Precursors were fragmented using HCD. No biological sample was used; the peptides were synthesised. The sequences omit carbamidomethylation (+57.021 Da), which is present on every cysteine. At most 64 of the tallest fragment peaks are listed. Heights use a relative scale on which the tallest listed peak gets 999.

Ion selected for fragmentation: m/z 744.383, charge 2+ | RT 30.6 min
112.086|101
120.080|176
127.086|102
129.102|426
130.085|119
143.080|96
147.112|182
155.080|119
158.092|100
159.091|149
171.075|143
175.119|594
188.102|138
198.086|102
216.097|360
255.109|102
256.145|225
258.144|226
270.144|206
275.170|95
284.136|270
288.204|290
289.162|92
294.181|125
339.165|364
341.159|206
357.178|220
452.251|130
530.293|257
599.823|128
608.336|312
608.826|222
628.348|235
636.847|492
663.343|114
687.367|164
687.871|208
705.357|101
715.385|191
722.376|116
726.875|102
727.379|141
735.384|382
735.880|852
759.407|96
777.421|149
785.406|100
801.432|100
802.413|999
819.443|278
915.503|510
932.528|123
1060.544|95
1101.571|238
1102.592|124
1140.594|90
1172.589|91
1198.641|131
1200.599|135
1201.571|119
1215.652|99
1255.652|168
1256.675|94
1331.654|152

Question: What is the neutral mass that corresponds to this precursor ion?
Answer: It is 1486.751 Da, since (m/z − 1.00728) × 2 gives that value.

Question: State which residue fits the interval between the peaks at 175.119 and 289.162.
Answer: gap=114.043; residue=asparagine (N); residue mass=114.043

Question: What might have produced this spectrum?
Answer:
  NTGPWLSSSLRNR [fairly high, 90%]

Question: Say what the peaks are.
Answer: R-NH3 immonium (112.086), internal GP-CO (127.086), internal GP (155.080), y1-NH3 (158.092), W immonium (159.091), y1 (175.119), a2 (188.102), b2-H2O (198.086), b2 (216.097), b3-H2O (255.109), y2 (289.162), internal GPW (341.159), y10-NH3^2 (599.823), y10^2 (608.336), y5-NH3 (628.348), y11^2 (636.847), y12^2 (687.367), y12^2 M+1 (687.871), y6-NH3 (715.385), p-H2O^2 (735.384), p-NH3^2 (735.880), y7-H2O (801.432), y7-NH3 (802.413), y7 (819.443), y8-NH3 (915.503), y8 (932.528), y9-NH3 (1101.571), y10-NH3 (1198.641), y10 (1215.652), y11-NH3 (1255.652)

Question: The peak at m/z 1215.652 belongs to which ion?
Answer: The peak at m/z 1215.652 is y10: the last 10 residues (PWLSSSLRNR), charge 1+.